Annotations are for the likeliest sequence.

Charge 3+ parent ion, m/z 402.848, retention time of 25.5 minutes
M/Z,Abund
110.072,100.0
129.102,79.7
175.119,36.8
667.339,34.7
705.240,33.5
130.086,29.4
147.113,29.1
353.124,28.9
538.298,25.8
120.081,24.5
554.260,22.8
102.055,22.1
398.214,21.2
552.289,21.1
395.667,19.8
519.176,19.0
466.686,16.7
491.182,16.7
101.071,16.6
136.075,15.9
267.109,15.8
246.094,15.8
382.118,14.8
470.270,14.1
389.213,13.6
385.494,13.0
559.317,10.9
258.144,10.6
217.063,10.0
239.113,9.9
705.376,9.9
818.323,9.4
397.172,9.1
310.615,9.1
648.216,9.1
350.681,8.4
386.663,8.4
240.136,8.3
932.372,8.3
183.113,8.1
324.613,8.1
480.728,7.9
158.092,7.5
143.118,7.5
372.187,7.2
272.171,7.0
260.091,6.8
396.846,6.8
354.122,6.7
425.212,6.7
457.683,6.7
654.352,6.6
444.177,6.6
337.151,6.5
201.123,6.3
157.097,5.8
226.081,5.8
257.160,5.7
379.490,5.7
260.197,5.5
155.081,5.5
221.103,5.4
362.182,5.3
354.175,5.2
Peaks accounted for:
- imm E, 102.055
- y1-NH3, 158.092
- y1, 175.119
- y2-NH3, 257.160
- y3-NH3, 372.187
- y3, 389.213
- prec-H2O+++, 396.846
- prec-NH3+++, 397.172
- y4-H2O, 470.270
- a4, 491.182
- b4, 519.176
- b7, 818.323
Potential peptides: {"[+42.0106]-MSEEAEVDVR": "probable"}
Calculated monoisotopic mass: 1205.5234 Da; Protein match: Basonuclin zinc finger protein 2 (Bnc2, H3BLG6); Residues: 1-10; Species: Mus musculus; Precursor neutral mass: 1205.522 Da

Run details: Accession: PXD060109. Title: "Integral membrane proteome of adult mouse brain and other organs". The sample comes from Mus musculus. Sample conditions: genotype: wild type; material: forebrain; extract: integral membrane fraction (carbonate-extracted); time: adult. Enzyme: trypsin.